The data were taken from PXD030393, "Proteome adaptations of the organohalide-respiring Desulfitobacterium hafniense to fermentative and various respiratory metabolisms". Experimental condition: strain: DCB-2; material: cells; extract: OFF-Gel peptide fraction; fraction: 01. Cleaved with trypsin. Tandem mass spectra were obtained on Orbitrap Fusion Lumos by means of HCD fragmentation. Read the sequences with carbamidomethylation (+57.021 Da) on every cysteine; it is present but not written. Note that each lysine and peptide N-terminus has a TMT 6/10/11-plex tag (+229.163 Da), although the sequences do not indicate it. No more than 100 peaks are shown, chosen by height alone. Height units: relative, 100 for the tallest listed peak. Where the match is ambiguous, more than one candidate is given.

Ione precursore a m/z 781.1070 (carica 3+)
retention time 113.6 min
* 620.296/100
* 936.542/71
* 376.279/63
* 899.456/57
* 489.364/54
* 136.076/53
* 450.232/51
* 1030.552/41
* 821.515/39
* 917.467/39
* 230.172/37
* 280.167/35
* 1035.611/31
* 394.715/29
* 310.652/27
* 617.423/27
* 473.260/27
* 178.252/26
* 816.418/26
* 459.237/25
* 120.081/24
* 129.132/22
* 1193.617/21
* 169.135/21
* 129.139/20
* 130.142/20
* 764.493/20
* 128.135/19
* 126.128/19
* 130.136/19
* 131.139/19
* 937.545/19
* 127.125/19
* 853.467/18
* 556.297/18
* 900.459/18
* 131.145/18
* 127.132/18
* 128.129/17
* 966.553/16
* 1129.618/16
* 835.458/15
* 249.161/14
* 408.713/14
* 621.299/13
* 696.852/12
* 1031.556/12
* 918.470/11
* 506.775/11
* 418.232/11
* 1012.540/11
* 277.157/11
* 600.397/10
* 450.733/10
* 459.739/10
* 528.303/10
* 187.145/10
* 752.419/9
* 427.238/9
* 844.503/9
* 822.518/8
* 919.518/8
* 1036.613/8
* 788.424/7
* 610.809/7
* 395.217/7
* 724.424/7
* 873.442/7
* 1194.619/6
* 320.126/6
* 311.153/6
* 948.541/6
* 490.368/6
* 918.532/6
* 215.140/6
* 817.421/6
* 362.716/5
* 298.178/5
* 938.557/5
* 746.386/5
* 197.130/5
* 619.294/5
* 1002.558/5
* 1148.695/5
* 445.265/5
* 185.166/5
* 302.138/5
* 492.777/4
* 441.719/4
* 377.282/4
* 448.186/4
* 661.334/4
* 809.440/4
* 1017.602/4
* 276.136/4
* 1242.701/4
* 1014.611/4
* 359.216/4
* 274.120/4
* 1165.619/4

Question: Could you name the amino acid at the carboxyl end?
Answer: Residue: lysine (K).

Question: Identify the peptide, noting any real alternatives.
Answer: ENM[Oxidation]PVTIYLVN[Deamidated]GFQLK (99%)

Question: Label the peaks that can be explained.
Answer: 120.081 imm(F); 126.128 reporter; 127.125 reporter; 127.132 reporter; 128.129 reporter; 128.135 reporter; 129.132 reporter; 129.139 reporter; 130.136 reporter; 130.142 reporter; 131.139 reporter; 131.145 reporter; 136.076 imm(Y); 169.135 int PV-CO; 187.145 int TI-CO; 197.130 int PV; 215.140 int TI; 230.172 tag ion; 249.161 int IY-CO; 276.136 int FQ; 277.157 int IY; 280.167 int PVT-H2O; 298.178 int PVT; 320.126 int N[Deamidated]GF; 359.216 b(1); 376.279 y(1); 377.282 y(1) M+1; 445.265 a(2); 448.186 int N[Deamidated]GFQ; 473.260 b(2); 489.364 y(2); 490.368 y(2) M+1; 556.297 b(3)-CH4SO; 600.397 y(3)-NH3; 617.423 y(3); 620.296 b(3); 621.299 b(3) M+1; 752.419 b(5)-CH4SO; 764.493 y(4); 788.424 a(5); 816.418 b(5); 817.421 b(5) M+1; 821.515 y(5); 822.518 y(5) M+1; 853.467 b(6)-CH4SO; 899.456 b(6)-H2O; 900.459 b(6)-H2O M+1; 917.467 b(6); 918.470 b(6) M+1; 919.518 y(6)-NH3; 936.542 y(6); 937.545 y(6) M+1; 938.557 y(6) M+2; 966.553 b(7)-CH4SO; 1002.558 a(7); 1012.540 b(7)-H2O; 1030.552 b(7); 1031.556 b(7) M+1; 1035.611 y(7); 1036.613 y(7) M+1; 1129.618 b(8)-CH4SO; 1148.695 y(8); 1165.619 a(8); 1193.617 b(8); 1194.619 b(8) M+1; 1242.701 b(9)-CH4SO